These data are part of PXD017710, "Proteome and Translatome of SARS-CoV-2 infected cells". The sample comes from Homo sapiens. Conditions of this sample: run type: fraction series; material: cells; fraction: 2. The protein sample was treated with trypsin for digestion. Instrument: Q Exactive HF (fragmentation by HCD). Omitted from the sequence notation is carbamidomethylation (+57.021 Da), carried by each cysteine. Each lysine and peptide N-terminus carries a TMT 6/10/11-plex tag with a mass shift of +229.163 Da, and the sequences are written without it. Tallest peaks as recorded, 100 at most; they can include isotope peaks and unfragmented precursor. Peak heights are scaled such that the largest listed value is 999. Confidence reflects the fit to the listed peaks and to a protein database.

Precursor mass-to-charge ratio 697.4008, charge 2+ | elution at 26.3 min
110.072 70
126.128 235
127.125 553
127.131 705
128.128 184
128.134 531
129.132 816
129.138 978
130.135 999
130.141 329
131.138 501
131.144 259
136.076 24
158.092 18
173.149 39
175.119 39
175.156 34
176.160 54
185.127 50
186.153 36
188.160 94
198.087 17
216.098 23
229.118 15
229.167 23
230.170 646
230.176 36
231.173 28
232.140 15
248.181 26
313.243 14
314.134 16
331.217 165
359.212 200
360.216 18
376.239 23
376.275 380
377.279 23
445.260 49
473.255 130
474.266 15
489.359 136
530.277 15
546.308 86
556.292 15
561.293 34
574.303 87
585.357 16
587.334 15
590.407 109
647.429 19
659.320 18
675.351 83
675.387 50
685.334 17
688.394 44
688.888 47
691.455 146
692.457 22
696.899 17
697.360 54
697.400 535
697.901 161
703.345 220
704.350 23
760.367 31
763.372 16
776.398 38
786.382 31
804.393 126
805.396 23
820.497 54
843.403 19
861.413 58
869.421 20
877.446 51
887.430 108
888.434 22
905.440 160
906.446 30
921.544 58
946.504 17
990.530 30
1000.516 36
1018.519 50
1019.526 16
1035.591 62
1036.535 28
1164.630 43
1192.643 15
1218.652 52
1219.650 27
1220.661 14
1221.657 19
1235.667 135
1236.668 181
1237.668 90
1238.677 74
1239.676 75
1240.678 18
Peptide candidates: {"ENTQ[Deamidated]TTIK": "confident"}
Formula: C54[13C]8H106N12[15N]2O21; Calculated monoisotopic mass: 1392.7866 Da; Share of listed intensity explained: 85%; Bond coverage: 7 of 7; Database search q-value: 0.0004; From protein: Heterogeneous nuclear ribonucleoprotein K (HNRNPK, P61978); Location: 172-179; Taxon: Homo sapiens; Measured neutral mass: 1392.787 Da
Peaks accounted for: 126.13 (tag reporter), 127.13 (tag reporter), 127.13 (tag reporter), 128.13 (tag reporter), 128.13 (tag reporter), 129.13 (tag reporter), 129.14 (tag reporter), 130.14 (tag reporter), 130.14 (tag reporter), 131.14 (tag reporter), 131.14 (tag reporter), 198.09 (int. NT-H2O), 216.10 (int. NT), 230.17 (intact tag), 231.17 (intact tag isotope), 331.22 (a1), 359.21 (b1), 360.22 (b1 isotope), 376.28 (y1), 377.28 (y1 isotope), 445.26 (a2), 473.26 (b2), 489.36 (y2), 546.31 (a3), 556.29 (b3-H2O), 574.30 (b3), 590.41 (y3), 675.35 (a4), 685.33 (b4-H2O), 688.39 (p-H2O 2+), 688.89 (p-NH3 2+), 691.46 (y4), 692.46 (y4 isotope), 697.40 (p 2+), 697.90 (p 2+ isotope), 703.35 (b4), 704.35 (b4 isotope), 776.40 (a5), 786.38 (b5-H2O), 804.39 (b5), 805.40 (b5 isotope), 820.50 (y5), 877.45 (a6), 887.43 (b6-H2O), 888.43 (b6-H2O isotope), 905.44 (b6), 906.45 (b6 isotope), 921.54 (y6), 990.53 (a7), 1000.52 (b7-H2O), 1018.52 (b7), 1019.53 (b7 isotope), 1035.59 (y7)